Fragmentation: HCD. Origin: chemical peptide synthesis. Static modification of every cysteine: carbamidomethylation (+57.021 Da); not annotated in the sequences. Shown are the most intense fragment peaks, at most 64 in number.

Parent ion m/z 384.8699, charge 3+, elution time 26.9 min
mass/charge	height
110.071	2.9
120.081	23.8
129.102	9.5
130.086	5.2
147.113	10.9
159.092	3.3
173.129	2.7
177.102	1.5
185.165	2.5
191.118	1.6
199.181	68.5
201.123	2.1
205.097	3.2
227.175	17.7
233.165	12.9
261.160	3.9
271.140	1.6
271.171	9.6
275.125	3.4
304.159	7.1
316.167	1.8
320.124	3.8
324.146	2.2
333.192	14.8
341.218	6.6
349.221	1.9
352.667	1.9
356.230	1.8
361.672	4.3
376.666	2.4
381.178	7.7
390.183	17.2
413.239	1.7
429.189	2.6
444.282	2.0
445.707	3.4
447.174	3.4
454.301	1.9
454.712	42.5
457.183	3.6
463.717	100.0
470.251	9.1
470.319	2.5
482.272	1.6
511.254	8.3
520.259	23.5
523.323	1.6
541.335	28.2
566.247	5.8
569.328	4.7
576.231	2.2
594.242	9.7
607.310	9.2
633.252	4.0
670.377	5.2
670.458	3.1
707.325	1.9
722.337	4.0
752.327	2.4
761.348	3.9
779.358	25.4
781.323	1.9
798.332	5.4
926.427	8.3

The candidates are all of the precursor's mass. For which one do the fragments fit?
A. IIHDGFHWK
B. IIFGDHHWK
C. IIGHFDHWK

B (IIFGDHHWK).

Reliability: secure, 99%
Peak annotations: y7++ at 463.717, a2 at 199.181, y7-H2O++ at 454.712, y6 at 779.358, imm F at 120.081, y8++ at 520.259, b2 at 227.175, y6++ at 390.183, y2 at 333.192, int IF-CO at 233.165, y1 at 147.113, y1-H2O at 129.102, y4 at 607.310, y3 at 470.251, y8-H2O++ at 511.254, y7 at 926.427, y6-H2O++ at 381.178, y4++ at 304.159, y1-NH3 at 130.086, y5++ at 361.672, y5 at 722.337, int IF at 261.160, y6-H2O at 761.348, int FGD at 320.124, int FGDH at 457.183, int HH at 275.125, int GDHH at 447.174, imm W at 159.092, int FG at 205.097, imm H at 110.071, int HW at 324.146, int DHHW at 576.231, y5-H2O++ at 352.667, y2-NH3 at 316.167, b3-H2O at 356.230, int FG-CO at 177.102